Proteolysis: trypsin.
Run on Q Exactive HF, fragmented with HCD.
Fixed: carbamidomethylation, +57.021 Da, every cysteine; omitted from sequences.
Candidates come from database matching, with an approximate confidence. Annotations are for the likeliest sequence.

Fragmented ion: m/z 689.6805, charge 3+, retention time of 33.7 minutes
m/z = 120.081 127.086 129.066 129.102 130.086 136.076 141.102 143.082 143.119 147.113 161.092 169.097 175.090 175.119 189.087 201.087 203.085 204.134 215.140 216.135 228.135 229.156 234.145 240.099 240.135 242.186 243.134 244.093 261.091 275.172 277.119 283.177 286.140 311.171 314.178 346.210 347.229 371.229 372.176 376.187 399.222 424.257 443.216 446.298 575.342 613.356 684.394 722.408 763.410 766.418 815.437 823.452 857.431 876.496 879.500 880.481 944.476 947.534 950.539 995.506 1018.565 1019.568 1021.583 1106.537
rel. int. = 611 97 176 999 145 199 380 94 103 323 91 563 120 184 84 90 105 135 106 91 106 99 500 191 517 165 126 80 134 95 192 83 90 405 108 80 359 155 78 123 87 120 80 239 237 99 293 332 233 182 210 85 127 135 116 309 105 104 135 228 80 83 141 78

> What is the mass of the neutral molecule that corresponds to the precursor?
Evaluating 3 × (m/z − 1.00728) gives 2066.020 Da.

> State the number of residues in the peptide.
Number of residues: 18.

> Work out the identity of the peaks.
* 147.113 = y1
* 234.145 = y2
* 347.229 = y3
* 446.298 = y4
* 575.342 = y5
* 722.408 = y6
* 823.452 = y7
* 880.481 = y8
* 995.506 = y9
* 242.186 = b2
* 371.229 = b3
* 613.356 = b5
* 684.394 = b6
* 815.437 = b7
* 944.476 = b8
* 129.102 = y1-H2O
* 130.086 = y1-NH3
* 216.135 = y2-H2O
* 215.140 = y4-NH3++
* 1106.537 = y10-NH3
* 372.176 = internal ELE
* 376.187 = internal FEV
* 443.216 = internal ELEA
* 120.081 = immonium F

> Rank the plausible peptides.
{"LKELEAMEQDGTFEVLSK": "99%"}

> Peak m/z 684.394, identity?
m/z 684.394 is assigned as b6, that is, the first 6 residues (LKELEA), charge 1+.

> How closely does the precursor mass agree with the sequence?
With a calculated m/z of 689.6820, the error comes to -2.2 ppm.

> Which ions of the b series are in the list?
b2, b3, b5, b6, b7 and b8.

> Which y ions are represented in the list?
y1, y2, y3, y4, y5, y6, y7, y8 and y9.